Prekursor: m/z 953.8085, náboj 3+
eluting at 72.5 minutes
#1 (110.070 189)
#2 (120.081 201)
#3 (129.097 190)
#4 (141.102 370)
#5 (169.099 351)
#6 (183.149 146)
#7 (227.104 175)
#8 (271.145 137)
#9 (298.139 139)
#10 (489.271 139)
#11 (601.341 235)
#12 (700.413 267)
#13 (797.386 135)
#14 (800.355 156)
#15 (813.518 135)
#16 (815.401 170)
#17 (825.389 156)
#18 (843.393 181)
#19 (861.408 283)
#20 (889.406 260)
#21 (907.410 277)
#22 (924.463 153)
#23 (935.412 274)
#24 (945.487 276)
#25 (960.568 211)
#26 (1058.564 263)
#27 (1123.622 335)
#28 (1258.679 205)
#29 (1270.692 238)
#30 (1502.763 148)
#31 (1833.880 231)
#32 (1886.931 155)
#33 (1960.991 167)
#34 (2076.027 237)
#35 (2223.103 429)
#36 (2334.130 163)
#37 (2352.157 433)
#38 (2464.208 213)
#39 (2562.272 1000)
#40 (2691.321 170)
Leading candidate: APEPLEFDINNPDHFYFIVAGANLR 99%
Modified residues: none
Chemical formula: C133H191N33O38
Monoisotopic mass: 2858.4028 Da
Error: +0.3 ppm
Explained intensity: 57%
Bond coverage: 12 of 24
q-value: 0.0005
Measured neutral mass: 2858.404 Da
Residues the ladder does not order: A1-P2, P4-L5, N10-H14, F17-I18, A20-R25
What each peak is:
| m/z | ion |
|---|---|
| 2562.272 | y22 |
| 2352.157 | y20 |
| 2223.103 | y19 |
| 141.102 | a2 |
| 169.099 | b2 |
| 1123.622 | y10 |
| 700.413 | y7 |
| 1270.692 | y11 |
| 2076.027 | y18 |
| 601.341 | y6 |
| 960.568 | y9 |
| 120.081 | imm F |
| 110.070 | imm H |
| 227.104 | int. PE |
| 2691.321 | y23 |
| 1960.991 | y17 |
| 2334.130 | y20-18 |
| 924.463 | y16^2 |
| 298.139 | b3 |

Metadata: Cleaved with trypsin.